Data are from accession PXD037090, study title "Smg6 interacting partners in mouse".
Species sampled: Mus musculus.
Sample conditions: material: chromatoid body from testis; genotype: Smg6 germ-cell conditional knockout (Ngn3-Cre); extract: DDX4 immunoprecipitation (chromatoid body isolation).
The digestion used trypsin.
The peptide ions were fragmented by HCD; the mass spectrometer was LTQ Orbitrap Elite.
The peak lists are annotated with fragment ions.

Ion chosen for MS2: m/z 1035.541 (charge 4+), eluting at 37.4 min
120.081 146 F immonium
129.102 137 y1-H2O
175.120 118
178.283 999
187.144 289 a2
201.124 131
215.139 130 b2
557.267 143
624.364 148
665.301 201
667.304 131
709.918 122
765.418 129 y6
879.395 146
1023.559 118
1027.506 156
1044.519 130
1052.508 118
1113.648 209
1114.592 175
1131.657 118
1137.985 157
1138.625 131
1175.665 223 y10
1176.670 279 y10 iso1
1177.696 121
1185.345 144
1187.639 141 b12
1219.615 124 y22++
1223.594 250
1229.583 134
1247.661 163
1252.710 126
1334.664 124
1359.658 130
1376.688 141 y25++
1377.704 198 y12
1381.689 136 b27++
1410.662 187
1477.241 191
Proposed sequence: TLSVSEALADTVSLSNLSTAQDTEKVTSDPSLLMLNFLK
Certainty: 0.60
Other candidates: none found
Measured neutral mass: 4138.135 Da